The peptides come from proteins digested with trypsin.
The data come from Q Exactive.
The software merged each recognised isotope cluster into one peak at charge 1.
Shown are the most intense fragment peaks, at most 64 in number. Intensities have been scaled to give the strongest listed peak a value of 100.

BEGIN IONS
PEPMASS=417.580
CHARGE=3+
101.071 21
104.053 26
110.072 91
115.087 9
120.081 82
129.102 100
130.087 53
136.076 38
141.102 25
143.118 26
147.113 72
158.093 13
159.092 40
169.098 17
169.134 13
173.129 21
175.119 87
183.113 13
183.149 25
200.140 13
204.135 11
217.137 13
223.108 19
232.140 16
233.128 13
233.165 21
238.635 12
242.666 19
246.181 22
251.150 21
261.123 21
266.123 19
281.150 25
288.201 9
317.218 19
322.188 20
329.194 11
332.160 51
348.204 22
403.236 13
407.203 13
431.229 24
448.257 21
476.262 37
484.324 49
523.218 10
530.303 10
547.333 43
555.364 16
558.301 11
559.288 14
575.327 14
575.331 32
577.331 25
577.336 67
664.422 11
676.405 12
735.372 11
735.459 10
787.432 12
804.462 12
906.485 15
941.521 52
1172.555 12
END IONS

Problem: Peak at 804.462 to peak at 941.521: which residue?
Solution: Observed 137.059, residue mass 137.059, matched to histidine (H).

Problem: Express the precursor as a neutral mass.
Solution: Evaluating 3 × (m/z − 1.00728) gives 1249.718 Da.

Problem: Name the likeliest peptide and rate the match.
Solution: VPLHQVPYAVK (prob. 99%)

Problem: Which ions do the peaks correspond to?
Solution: 129.102 (y1-H2O+); 110.072 (Imm-H); 147.113 (y1+); 577.336 (y5+); 130.087 (y1-NH3+); 941.521 (y8+); 332.160 (internal-PYA); 547.333 (a5+); 136.076 (Imm-Y); 476.262 (internal-PLHQ); 575.331 (b5+); 431.229 (internal-VPYA); 246.181 (y2+); 348.204 (internal-PLH); 101.071 (Imm-Q); 317.218 (y3+); 169.134 (a2+); 787.432 (y7-NH3+); 804.462 (y7+); 676.405 (y6+); 558.301 (b5-NH3+)

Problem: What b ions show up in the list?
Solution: b5.